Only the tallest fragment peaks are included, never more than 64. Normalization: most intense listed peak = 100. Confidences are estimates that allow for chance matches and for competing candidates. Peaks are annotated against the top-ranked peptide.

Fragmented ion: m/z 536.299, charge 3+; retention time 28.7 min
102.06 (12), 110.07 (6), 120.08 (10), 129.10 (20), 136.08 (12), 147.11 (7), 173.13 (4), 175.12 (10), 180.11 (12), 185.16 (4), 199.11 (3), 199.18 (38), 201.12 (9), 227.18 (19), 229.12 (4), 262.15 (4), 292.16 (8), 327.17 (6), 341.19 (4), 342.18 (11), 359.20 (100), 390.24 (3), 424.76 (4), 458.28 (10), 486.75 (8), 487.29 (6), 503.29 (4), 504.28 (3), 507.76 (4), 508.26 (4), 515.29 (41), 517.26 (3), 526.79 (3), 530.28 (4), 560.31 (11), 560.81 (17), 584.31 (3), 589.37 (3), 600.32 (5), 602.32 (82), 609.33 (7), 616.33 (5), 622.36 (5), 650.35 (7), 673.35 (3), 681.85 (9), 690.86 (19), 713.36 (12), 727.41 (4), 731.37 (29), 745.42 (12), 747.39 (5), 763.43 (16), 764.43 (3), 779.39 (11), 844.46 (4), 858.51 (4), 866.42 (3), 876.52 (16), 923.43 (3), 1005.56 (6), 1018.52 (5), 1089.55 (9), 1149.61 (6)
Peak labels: 102.06 imm(E); 136.08 imm(Y); 173.13 int. SL-CO; 175.12 y1; 180.11 y3++; 199.18 a2; 201.12 int. SL; 227.18 b2; 262.15 y2; 292.16 int. YK; 341.19 y3-H2O; 342.18 y3-NH3; 359.20 y3; 390.24 b3; 458.28 y4; 503.29 b9++; 515.29 y5; 584.31 y6-H2O; 589.37 b5; 600.32 y12-H2O++; 602.32 y6; 609.33 y12++; 616.33 b12-NH3++; 681.85 y13-H2O++; 690.86 y13++; 713.36 y7-H2O; 731.37 y7; 745.42 b7-H2O; 747.39 y14++; 763.43 b7; 764.43 b7 isotope; 844.46 y8; 858.51 b8-H2O; 876.52 b8; 1005.56 b9; 1018.52 y10; 1089.55 y11; 1149.61 b11
Best candidate: LIYKASSLESGVPSR (almost certain)
Modified residues: none
Calculated mass: 1605.8726 Da
Intensity explained: 78%
Cleavages seen: 13 of 14
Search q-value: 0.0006

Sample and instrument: Synthetic tryptic peptide pools, 1 h LC gradient, Orbitrap Fusion Lumos, DDA with HCD, ion trap CID, ETD fragmentation methods. Sample details: run type: standard; material: synthetic tryptic peptide pool. Precursors were fragmented using HCD. These are synthetic peptides, not a digest.